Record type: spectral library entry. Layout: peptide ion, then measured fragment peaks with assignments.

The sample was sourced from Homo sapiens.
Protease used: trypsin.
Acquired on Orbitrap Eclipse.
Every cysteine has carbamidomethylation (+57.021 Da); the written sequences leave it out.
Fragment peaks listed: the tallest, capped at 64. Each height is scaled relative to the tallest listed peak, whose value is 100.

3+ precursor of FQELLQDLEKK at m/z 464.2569
110.071 11
120.080 75 = Imm-F
129.054 11
129.102 22 = y(1)-18
130.086 9 = y(1)-17
131.070 19
133.086 11
136.075 37
147.113 14 = y(1)
149.081 15
165.102 14
173.130 7
181.485 100
187.096 12
187.144 16
199.179 10
201.124 11
205.107 8
213.084 7
215.138 58
217.723 7
225.507 8
226.837 6
240.134 7
243.134 38
246.127 15
260.197 14
265.155 10
275.206 15 = y(2)
276.133 24 = b(2)
299.142 12
324.134 9
353.785 7
354.167 8
359.027 9
361.027 38
372.200 14 = y(6)-17^2
393.252 7
405.179 17 = b(3)
431.089 24
492.317 8
558.324 9 = y(9)^2
588.370 16
602.367 9
613.345 9 = b(5)-18
613.837 15 = y(10)-17^2
632.361 32 = y(5)
645.668 8
656.432 12
686.402 12
687.440 68
715.438 17
743.401 13 = y(6)-17
760.421 20 = y(6)
798.459 8
816.483 56
873.499 15 = y(7)
1157.517 8
ID confidence: 99%